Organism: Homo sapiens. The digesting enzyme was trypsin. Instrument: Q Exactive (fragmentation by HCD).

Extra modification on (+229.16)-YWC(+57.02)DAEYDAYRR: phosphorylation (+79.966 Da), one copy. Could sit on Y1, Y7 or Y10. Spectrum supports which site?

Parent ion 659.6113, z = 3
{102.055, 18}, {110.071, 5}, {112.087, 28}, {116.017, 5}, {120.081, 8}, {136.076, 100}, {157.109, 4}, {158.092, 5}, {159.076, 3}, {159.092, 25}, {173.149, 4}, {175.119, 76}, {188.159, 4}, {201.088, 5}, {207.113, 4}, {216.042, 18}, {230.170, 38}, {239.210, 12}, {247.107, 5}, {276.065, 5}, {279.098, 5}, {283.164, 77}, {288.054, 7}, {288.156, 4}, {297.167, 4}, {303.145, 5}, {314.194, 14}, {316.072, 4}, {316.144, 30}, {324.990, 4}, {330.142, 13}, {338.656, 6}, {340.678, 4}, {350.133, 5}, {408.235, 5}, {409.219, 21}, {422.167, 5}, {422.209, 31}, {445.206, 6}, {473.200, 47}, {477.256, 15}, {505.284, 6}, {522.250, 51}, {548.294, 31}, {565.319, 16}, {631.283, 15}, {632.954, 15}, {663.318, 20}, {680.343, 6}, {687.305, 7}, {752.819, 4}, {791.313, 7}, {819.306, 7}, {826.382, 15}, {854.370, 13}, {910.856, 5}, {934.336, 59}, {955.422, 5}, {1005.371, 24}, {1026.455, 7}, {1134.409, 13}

So it is Y1: (+229.16)-Y(+79.97)WC(+57.02)DAEYDAYRR. The site that agrees with b1 at 473.200, y8++ at 522.250 and b4 at 934.336 is Y1 and not Y7. Y1, not Y10, is consistent with y4++ at 283.164, y8++ at 522.250 and b4 at 934.336.

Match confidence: confident
Fragment annotation: 136.076 is Y immonium, 283.164 is y4++, 175.119 is y1, 934.336 is b4, 522.250 is y8++, 473.200 is b1, 230.170 is intact tag, 548.294 is y4-NH3, 422.209 is y6++, 112.087 is R-NH3 immonium, 159.092 is W immonium, 1005.371 is b5, 663.318 is y5-NH3, 216.042 is Y(ph) immonium, 102.055 is E immonium, 565.319 is y4, 826.382 is y6-NH3, 477.256 is y3-NH3, 631.283 is a2, 314.194 is y2-NH3, 1134.409 is b6, 1026.455 is y8-NH3, 791.313 is a3, 819.306 is b3, 680.343 is y5, 445.206 is a1, 201.088 is internal AE, 279.098 is internal YD, 158.092 is y1-NH3, 350.133 is internal YDA, 955.422 is y7-NH3, 276.065 is internal C(+57.02)D, 340.678 is y5++, 752.819 is y11++, 157.109 is y1-H2O